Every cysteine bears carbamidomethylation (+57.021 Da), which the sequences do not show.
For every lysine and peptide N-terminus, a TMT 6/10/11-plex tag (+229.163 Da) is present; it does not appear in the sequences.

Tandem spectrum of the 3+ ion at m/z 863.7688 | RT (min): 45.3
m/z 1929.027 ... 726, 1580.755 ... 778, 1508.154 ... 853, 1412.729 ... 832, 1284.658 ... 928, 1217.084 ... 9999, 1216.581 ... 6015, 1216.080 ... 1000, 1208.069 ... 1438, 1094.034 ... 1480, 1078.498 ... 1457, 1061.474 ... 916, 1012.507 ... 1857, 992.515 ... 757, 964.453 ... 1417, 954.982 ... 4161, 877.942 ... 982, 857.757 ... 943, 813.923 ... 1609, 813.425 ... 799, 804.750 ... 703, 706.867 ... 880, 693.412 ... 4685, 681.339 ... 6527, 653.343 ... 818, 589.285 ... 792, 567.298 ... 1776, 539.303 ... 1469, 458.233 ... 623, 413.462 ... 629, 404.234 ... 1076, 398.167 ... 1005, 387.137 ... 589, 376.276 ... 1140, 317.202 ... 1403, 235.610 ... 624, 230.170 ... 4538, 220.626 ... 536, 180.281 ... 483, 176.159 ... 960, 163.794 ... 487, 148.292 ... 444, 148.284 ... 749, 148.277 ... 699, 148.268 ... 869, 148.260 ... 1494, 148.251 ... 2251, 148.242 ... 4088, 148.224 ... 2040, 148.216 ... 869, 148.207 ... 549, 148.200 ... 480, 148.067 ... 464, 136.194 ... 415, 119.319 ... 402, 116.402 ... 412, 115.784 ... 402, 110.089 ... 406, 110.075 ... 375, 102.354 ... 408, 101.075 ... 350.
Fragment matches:
ion	m/z
b4	681.339
y4	693.412
tag ion	230.170
y14²⁺	954.982
b3	567.298
a3	539.303
b8	1078.498
b7	964.453
b1	317.202
y1	376.276
b2	404.234
NPGE internal	398.167
y12²⁺	877.942
precursor-H2O³⁺	857.757
b8-NH3	1061.474
y9²⁺	706.867
y9	1412.729
a4	653.343
y11²⁺	813.425
b12	1580.755
y6-NH3	992.515
Candidates:
  SSYNPGENVQFQCRPGYK, probability 99%
Elemental formula: C108[13C]8H175N29[15N]2O34S
Precursor mass error: -0.1 ppm
Matched intensity: 43%
Bonds covered: 11 of 17
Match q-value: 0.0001
Protein: Sushi domain-containing protein (LOC102899273, A0ABI7W8L8)
Protein positions: 57-74
Neutral mass: 2588.285 Da
Order taken from the database: P5-G6, Q10-Q12, C13-R14, P15-Y17

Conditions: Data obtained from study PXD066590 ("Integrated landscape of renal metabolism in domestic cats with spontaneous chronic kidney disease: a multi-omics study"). Species sampled: Felis catus. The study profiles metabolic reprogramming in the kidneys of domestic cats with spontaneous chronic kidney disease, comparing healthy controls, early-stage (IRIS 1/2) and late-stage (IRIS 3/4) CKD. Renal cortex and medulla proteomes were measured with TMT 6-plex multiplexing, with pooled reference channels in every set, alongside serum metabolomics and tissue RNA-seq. Sample details: material: kidney medulla. For digestion, trypsin was used. Instrument of acquisition: Orbitrap Fusion Lumos.